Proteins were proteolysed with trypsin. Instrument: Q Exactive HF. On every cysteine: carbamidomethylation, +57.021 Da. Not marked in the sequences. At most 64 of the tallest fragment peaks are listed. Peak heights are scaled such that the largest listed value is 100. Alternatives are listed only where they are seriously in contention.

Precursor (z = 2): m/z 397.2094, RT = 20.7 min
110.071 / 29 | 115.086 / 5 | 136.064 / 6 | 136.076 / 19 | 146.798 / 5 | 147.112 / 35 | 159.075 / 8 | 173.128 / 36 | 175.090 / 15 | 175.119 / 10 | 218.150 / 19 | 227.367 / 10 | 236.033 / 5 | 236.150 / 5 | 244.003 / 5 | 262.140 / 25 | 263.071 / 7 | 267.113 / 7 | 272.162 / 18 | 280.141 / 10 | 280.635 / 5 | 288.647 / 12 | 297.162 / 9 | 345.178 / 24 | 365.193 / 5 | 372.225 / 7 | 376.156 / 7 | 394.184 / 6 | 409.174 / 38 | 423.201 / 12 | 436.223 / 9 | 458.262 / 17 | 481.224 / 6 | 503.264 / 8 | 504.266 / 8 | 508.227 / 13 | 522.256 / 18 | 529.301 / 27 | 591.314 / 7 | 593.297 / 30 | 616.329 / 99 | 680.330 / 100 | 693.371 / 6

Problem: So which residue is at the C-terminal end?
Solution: Lysine, K.

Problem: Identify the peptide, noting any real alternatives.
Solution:
1) ISALM[Oxidation]DK | 99%

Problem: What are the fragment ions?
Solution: 147.11 y1 | 173.13 a2 | 262.14 y2 | 272.16 b3 | 345.18 y3-CH4SO | 376.16 internal LM[Oxidation]D | 409.17 y3 | 458.26 y4-CH4SO | 522.26 y4 | 529.30 y5-CH4SO | 593.30 y5 | 616.33 y6-CH4SO | 680.33 y6

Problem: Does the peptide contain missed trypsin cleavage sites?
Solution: Missed cleavages: none.